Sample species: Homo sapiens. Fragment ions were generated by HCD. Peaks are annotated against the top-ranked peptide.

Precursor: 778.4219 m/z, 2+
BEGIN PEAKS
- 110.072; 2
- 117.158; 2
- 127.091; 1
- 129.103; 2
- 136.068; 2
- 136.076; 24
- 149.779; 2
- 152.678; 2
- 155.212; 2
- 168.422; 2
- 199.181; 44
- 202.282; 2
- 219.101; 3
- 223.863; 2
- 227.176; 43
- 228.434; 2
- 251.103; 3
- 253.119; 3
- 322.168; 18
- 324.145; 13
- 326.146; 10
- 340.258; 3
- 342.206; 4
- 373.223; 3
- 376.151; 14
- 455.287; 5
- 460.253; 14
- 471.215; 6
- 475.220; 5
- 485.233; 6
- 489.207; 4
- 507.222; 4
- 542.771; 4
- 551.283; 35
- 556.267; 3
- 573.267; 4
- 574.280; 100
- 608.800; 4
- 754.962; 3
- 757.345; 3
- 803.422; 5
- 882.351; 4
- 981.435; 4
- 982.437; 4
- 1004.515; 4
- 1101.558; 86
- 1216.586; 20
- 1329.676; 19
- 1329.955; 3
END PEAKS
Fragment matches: 373.223: y3+, 460.253: y4+, 803.422: y7+, 1004.515: y9+, 1101.558: y10+, 551.283: y10++, 1216.586: y11+, 608.800: y11++, 1329.676: y12+, 227.176: b2+, 340.258: b3+, 455.287: b4+, 542.771: y10-NH3++, 199.181: a2+, 342.206: internal ILD
Call: LILDPSNTEISTPR
Confidence: 0.99
Mods: none | Molecular formula: C67H114N18O24 | Theoretical neutral mass: 1554.8253 Da | Explained intensity: 53% | Backbone bonds with an ion: 7 of 13